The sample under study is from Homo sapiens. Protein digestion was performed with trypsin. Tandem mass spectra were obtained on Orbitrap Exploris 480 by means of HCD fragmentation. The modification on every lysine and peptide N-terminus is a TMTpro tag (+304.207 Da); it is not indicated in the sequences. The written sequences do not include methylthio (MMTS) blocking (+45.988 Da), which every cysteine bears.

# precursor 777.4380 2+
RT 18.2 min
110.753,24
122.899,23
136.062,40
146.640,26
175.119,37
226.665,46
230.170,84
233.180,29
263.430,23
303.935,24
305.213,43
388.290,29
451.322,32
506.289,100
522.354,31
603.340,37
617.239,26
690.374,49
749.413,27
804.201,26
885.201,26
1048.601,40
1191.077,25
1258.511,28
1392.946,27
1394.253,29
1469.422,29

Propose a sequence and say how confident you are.
SNPSSPSAAK (99%)

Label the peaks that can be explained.
y1 451.322 | y2 522.354 | y8 1048.601 | b2 506.289 | b3 603.340 | b4 690.374 | tag ion 305.213

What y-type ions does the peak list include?
y1, y2 and y8.

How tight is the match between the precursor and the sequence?
The m/z calculates to 777.4426, so the error is -5.9 ppm.